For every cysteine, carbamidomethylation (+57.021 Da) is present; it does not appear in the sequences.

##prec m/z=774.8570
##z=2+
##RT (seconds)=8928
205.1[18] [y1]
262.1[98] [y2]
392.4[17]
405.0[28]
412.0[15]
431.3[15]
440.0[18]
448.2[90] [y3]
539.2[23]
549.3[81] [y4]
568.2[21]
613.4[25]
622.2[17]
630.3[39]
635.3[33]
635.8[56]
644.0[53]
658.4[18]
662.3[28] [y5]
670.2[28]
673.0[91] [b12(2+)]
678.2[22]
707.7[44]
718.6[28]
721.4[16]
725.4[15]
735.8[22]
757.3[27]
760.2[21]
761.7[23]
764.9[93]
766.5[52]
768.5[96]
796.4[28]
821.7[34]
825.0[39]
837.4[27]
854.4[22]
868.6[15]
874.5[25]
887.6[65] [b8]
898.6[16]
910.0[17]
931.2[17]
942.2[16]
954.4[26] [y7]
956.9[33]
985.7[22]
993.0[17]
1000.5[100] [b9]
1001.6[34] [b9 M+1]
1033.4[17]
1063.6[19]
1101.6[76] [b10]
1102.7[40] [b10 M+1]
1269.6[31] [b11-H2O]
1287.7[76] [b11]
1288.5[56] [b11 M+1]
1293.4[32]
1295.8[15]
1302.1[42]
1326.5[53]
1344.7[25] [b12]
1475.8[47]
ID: AADSIHEYLTWGW
Probability correct: 99%
PTMs: none; Chemical formula: C73H97N17O21; Precursor error: -3.3 ppm; Share of listed intensity explained: 40%; Bonds covered: 6 of 12; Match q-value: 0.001; Species: Desulfonema magnum; Neutral mass: 1547.699 Da; Residues whose order the peaks leave open: A1-H6, E7-Y8

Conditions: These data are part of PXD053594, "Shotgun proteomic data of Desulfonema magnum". Sample: Desulfonema magnum str. Montpellier. Experimental condition: material: cells; medium: propionate; extract: whole-cell lysate, in-solution tryptic digest (shotgun). enzyme=trypsin. Instrument | Bruker Daltonics amaZon series. Fragment m/z values are accurate only to about 0.5.